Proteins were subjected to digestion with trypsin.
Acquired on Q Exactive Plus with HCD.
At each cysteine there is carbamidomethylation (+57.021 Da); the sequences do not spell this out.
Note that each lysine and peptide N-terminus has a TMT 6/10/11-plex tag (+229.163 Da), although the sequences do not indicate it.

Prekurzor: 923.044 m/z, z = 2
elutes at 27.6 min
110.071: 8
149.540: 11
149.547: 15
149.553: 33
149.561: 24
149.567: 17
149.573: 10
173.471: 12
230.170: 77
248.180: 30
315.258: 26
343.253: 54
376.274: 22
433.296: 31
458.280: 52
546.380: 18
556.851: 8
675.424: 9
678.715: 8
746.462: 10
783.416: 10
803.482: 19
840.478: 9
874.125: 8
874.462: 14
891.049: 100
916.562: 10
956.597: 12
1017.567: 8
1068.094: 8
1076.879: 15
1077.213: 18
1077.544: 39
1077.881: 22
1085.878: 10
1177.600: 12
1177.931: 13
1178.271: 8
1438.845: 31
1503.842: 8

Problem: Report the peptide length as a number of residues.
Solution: Peptide length = 14 residues.

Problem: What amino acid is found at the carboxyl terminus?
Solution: Lysine (K).

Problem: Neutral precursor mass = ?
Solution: Taking the proton mass 1.00728 off the m/z and then multiplying by 2 gives 1844.073 Da.

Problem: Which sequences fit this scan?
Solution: LPAGTLM[+15.9949]LGAEGIK (confidence 0.98)

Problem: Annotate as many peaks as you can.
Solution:
* 230.170 = intact tag
* 315.258 = a1+
* 343.253 = b1+
* 376.274 = y1+
* 546.380 = y3+
* 675.424 = y4+
* 746.462 = y5+
* 803.482 = y6+
* 891.049 = precursor-CH4SO++
* 916.562 = y7+
* 1438.845 = y13-CH4SO+